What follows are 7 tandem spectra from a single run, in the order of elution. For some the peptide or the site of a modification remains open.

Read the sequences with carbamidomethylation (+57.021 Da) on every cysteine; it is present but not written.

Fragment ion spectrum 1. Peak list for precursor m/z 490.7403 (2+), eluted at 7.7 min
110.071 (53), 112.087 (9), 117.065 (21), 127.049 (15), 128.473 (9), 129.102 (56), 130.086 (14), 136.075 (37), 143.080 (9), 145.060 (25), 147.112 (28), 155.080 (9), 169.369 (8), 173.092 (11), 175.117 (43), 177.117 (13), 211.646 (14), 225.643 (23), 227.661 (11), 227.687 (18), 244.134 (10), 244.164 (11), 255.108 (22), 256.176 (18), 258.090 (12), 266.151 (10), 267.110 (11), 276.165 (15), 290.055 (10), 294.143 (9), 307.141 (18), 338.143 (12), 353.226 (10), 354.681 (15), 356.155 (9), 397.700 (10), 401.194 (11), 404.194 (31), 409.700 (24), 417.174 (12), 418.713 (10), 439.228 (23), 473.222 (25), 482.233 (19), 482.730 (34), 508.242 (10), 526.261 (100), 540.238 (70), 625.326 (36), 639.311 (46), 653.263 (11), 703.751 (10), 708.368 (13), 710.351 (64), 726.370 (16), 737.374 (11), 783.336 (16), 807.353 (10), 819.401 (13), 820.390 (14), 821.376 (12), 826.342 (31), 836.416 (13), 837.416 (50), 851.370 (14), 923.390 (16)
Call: GSQT[-18.0106]VSYTR
Reliability: 0.90
PTMs: dehydration on T4
Chemical formula: C41H65N13O15
Precursor error: -6.4 ppm
Organism: Homo sapiens
Order taken from the database: G1-S2
Fragment assignments:
526.261,y(4)
175.117,y(1)
136.075,Y immonium
625.326,y(5)
145.060,b(2)
439.228,y(3)
255.108,b(3)-H2O
117.065,a(2)
482.233,prec-NH3^2
276.165,y(2)
354.681,y(6)^2
127.049,b(2)-H2O
708.368,y(6)
819.401,y(7)-NH3
836.416,y(7)
338.143,b(4)-H2O
508.242,y(4)-H2O
418.713,y(7)^2
356.155,b(4)
112.087,R-NH3 immonium

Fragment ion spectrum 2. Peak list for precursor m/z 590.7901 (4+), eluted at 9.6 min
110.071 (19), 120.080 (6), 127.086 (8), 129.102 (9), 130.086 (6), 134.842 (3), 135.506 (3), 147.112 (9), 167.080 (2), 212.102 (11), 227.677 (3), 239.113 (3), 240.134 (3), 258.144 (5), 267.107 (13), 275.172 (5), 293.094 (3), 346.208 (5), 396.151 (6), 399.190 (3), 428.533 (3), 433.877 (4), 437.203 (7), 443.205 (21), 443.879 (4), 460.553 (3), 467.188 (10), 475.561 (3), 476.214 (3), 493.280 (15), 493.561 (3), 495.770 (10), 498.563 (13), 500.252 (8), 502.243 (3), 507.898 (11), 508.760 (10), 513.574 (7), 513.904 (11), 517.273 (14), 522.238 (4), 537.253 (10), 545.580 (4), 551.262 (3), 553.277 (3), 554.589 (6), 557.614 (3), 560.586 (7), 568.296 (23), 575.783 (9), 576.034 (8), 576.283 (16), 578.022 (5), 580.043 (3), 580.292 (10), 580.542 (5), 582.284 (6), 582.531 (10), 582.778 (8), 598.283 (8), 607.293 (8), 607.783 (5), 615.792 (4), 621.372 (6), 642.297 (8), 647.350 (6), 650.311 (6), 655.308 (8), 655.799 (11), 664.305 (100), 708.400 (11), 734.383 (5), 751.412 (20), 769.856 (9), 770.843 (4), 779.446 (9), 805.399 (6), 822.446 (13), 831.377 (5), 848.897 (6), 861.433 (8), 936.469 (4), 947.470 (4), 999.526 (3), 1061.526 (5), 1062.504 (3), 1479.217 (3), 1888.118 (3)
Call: HEEAPGHRPTTNPNASK[+43.0058]FAQK
Reliability: 0.90
PTMs: carbamylation on K17
Chemical formula: C100H154N34O33
Precursor error: -4.4 ppm
Organism: Homo sapiens
Order taken from the database: H1-E2, P5-T11
Fragment assignments:
664.305,b(12)^2
443.205,b(12)^3
751.412,y(6)
110.071,H immonium
493.280,y(4)
517.273,y(9)^2
267.107,b(2)
822.446,y(7)
513.904,b(14)^3 13C
212.102,int NP
655.799,b(12)-NH3^2
508.760,y(9)-NH3^2
537.253,b(15)^3
467.188,b(4)
769.856,b(14)^2
129.102,y(1)-H2O
147.112,y(1)
861.433,y(15)-H2O^2
655.308,b(12)-H2O^2
598.283,b(11)-H2O^2
607.293,b(11)^2
513.574,b(14)^3
396.151,b(3)
120.080,F immonium
848.897,b(16)^2
647.350,y(5)-NH3
130.086,y(1)-NH3
346.208,y(3)
734.383,y(6)-NH3
258.144,y(2)-NH3
275.172,y(2)
475.561,b(13)^3
239.113,a(2)

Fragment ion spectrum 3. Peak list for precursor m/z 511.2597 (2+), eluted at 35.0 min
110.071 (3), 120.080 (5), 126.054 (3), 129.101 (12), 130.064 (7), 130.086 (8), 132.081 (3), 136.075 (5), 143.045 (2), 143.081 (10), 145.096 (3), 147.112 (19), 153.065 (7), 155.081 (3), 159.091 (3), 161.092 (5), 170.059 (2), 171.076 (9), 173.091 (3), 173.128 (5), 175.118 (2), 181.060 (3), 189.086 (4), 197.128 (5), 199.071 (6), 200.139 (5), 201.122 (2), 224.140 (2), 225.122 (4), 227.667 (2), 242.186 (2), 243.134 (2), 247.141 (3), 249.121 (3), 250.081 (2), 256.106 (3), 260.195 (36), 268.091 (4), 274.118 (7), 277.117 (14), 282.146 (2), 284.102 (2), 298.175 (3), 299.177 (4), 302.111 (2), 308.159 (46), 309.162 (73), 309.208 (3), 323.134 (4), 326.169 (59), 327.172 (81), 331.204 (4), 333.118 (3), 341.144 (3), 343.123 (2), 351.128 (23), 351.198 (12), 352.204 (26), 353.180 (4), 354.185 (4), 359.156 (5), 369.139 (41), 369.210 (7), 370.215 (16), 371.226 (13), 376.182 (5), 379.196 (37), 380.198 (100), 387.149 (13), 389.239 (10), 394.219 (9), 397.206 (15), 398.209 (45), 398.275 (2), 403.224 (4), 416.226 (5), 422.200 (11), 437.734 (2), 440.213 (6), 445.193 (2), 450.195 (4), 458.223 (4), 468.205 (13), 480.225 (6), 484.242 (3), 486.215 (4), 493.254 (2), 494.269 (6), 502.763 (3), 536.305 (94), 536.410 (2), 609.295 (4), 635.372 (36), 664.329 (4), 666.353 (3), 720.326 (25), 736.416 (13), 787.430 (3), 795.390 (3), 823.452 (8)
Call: [-18.0106]-ESSTVFELK
Reliability: 0.75
Fragment assignments:
536.305,y(4)
369.139,b(4)-H2O
260.195,y(2)
635.372,y(5)
147.112,y(1)
387.149,b(4)
468.205,b(5)-H2O
371.226,y(3)-H2O
736.416,y(6)
129.101,y(1)-H2O
389.239,y(3)
171.076,a(2)
130.086,y(1)-NH3
823.452,y(7)
199.071,b(2)
376.182,int VFE
359.156,a(4)
120.080,F immonium
458.223,a(5)
486.215,b(5)
403.224,y(7)-H2O^2
268.091,b(3)-H2O
181.060,b(2)-H2O
242.186,y(2)-H2O

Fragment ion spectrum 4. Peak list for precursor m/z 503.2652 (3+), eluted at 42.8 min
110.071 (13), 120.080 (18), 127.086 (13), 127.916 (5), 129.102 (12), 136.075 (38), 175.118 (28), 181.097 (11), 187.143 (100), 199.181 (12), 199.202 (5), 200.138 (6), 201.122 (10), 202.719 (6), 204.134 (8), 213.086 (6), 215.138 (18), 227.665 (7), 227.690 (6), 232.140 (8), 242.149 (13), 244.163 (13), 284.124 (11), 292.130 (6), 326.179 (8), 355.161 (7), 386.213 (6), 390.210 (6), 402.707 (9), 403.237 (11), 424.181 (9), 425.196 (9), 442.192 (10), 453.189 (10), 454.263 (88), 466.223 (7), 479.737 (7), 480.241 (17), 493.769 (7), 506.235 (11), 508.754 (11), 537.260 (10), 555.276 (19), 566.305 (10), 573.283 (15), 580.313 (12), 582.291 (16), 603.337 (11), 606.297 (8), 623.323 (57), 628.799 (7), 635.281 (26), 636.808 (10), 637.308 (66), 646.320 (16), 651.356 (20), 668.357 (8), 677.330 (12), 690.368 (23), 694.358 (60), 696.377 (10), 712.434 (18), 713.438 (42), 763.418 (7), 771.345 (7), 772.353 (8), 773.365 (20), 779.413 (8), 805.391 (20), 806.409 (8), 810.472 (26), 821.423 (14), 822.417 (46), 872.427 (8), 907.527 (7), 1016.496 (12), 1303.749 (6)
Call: ETAASLLQAGYK[+43.0058]GR
Reliability: 0.90
PTMs: carbamylation on K12
Chemical formula: C64H106N20O22
Precursor error: -3.5 ppm
Organism: Homo sapiens
Order taken from the database: E1-L6
Fragment assignments:
694.358,y(6)
623.323,y(5)
822.417,y(7)
136.075,Y immonium
175.118,y(1)
805.391,y(7)-NH3
555.276,b(6)-H2O
573.283,b(6)
677.330,y(6)-NH3
403.237,y(3)
284.124,b(3)-H2O
566.305,y(4)
442.192,b(5)-H2O
606.297,y(5)-NH3
232.140,y(2)
668.357,b(7)-H2O
355.161,b(4)-H2O
386.213,y(3)-NH3
213.086,b(2)-H2O
292.130,int AGY

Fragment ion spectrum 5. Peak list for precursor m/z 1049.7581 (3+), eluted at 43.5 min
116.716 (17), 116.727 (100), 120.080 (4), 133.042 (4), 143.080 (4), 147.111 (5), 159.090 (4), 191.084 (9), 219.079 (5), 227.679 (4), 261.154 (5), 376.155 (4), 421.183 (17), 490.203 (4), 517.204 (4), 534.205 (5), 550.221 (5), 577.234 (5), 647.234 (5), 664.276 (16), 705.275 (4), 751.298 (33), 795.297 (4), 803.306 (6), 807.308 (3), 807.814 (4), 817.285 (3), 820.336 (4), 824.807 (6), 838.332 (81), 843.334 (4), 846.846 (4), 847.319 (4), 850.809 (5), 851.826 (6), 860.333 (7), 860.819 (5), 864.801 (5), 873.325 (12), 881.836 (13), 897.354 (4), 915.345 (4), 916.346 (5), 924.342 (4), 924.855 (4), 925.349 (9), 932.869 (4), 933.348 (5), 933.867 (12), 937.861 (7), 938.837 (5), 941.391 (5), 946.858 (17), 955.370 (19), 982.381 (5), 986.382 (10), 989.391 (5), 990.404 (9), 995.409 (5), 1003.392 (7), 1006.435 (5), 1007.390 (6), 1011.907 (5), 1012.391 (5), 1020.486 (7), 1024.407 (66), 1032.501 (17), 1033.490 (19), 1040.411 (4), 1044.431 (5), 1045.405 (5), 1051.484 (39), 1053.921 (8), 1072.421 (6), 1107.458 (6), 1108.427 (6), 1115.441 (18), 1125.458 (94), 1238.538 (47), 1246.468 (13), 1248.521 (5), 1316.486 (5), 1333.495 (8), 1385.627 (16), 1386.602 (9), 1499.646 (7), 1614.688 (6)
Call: SMGGNK[+43.0058]HCAEMSSNNNFLTWSSNECNK
Reliability: 0.90
PTMs: carbamylation on K6
Chemical formula: C125H191N41O47S4
Precursor error: -5.5 ppm
Organism: Homo sapiens
Order taken from the database: S1-M2, G3-C8, S13-N15
Fragment assignments:
1125.458,y(9)
838.332,y(7)
1024.407,y(8)
1238.538,y(10)
751.298,y(6)
955.370,b(17)^2
1115.441,b(10)
421.183,y(3)
946.858,b(17)-NH3^2
1385.627,y(11)
664.276,y(5)
881.836,b(16)^2
1246.468,b(11)
873.325,b(16)-NH3^2
986.382,b(9)
191.084,a(2)
1333.495,b(12)
1053.921,b(19)-NH3^2
1499.646,y(12)
1003.392,b(18)-NH3^2
1107.458,y(9)-H2O
824.807,b(15)^2
1007.390,y(8)-NH3
1108.427,y(9)-NH3
1072.421,y(18)-H2O^2
261.154,y(2)
550.221,y(4)
1316.486,b(12)-NH3
147.111,y(1)
219.079,b(2)
647.234,y(5)-NH3
1011.907,b(18)^2
915.345,b(8)
490.203,int NNNF
897.354,b(8)-H2O
133.042,C(cam) immonium
120.080,F immonium
376.155,y(6)^2
159.090,W immonium

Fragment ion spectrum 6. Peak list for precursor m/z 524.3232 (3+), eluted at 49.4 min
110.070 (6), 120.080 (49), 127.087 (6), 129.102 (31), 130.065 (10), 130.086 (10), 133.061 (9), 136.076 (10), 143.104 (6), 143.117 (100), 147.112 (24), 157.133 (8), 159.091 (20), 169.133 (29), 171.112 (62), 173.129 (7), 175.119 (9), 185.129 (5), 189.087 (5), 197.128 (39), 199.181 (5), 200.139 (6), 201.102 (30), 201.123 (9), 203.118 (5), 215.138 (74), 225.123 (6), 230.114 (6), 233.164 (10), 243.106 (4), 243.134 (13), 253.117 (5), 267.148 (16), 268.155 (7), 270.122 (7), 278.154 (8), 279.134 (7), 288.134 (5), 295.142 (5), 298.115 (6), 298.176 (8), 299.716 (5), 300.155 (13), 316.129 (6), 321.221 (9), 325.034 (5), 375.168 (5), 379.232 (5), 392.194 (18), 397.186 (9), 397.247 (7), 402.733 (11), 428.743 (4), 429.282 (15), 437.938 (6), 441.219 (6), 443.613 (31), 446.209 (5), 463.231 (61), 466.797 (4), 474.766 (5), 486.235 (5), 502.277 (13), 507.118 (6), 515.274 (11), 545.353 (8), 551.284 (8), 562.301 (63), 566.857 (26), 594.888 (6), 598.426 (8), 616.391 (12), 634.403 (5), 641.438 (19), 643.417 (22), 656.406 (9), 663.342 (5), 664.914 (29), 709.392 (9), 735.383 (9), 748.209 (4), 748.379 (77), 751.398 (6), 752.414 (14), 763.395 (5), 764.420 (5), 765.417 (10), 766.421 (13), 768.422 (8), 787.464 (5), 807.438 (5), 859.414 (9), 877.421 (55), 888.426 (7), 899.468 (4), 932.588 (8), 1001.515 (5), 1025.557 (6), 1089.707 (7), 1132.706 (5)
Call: EIPVTVYKPIIK[+43.0058]K
Reliability: 0.55
Alternative assignments: EIPVTVYK[+43.0058]PIIKK - 0.35
Positional isomers that this scan does not fully resolve.
Organism: Homo sapiens
Fragment assignments for the leading candidate:
215.138,a(2)
129.102,y(1)-H2O
443.613,y(11)^3
664.914,y(11)^2
566.857,y(9)^2
147.112,y(1)
641.438,y(5)
243.134,b(2)
616.391,y(10)^2
130.086,y(1)-NH3
136.076,Y immonium
321.221,y(5)^2
656.406,y(11)-NH3^2
932.588,y(7)
225.123,b(2)-H2O
1132.706,y(9)
466.797,y(7)^2

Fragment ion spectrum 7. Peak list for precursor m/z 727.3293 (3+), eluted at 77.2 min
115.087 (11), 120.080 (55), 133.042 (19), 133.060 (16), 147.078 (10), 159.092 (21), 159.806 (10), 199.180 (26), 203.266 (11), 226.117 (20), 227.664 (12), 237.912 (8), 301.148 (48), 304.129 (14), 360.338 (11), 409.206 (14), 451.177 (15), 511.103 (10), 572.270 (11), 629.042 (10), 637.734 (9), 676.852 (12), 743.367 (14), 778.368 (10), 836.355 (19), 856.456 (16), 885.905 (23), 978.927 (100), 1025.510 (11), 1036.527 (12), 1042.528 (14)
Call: SSFESSCPQQWIK[+43.0058]YFDK
Reliability: 0.40
Fragment assignments:
120.080,F immonium
159.092,W immonium
133.042,C(cam) immonium
856.456,y(6)
451.177,b(4)
409.206,y(3)
1042.528,y(7)
743.367,y(5)
304.129,b(3)-H2O
1025.510,y(7)-NH3
572.270,y(4)
778.368,y(11)^2
147.078,a(2)

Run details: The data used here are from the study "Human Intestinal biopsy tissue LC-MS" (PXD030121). Source organism: Homo sapiens. Experimental condition: material: colon biopsy tissue; clinical group: severe ulcerative colitis; treatment: none (no infliximab history). The digesting enzyme was trypsin. The instrument was Orbitrap Exploris 480, and the fragmentation method was HCD.